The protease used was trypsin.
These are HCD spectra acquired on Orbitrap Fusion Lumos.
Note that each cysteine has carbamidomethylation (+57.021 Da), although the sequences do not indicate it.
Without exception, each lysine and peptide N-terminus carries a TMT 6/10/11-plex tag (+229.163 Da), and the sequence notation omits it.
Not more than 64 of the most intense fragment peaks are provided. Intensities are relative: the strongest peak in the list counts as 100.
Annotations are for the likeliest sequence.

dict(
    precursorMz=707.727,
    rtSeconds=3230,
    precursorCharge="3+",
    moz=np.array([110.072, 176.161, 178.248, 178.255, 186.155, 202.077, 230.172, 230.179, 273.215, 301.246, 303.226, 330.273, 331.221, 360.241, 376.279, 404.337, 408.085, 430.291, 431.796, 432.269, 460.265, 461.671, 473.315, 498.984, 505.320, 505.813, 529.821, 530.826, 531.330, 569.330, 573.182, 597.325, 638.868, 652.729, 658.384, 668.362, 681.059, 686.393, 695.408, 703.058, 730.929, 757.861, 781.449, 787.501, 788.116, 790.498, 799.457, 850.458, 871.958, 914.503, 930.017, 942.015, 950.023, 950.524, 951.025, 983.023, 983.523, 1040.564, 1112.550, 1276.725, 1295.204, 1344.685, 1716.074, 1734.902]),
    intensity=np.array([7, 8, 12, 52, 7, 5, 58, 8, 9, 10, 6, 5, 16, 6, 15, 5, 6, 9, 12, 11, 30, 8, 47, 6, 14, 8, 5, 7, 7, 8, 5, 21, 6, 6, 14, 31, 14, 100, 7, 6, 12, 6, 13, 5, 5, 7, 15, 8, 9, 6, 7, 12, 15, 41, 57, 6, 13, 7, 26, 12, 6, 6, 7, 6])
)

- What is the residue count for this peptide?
  Length: 12 residues.

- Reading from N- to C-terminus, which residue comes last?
  It is lysine (K).

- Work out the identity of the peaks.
  686.393 -> parent-CH4SO 3+, 230.172 -> intact tag, 668.362 -> b4, 460.265 -> b2, 1112.550 -> b8, 597.325 -> b3, 331.221 -> b1, 376.279 -> y1, 505.320 -> y2, 781.449 -> b5, 1276.725 -> y7-CH4SO, 431.796 -> y3 2+, 432.269 -> a2, 569.330 -> a3, 110.072 -> imm H, 303.226 -> a1

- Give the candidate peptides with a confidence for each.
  {"TEHAISEDM[Oxidation]KEK": "firm"}

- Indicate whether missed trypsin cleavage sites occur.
  1 altogether: after K10.

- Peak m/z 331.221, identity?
  m/z 331.221: b1, the first residue (T), charge 1+.

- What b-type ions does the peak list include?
  b1, b2, b3, b4, b5 and b8.

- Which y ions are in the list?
  y1, y2 and y3.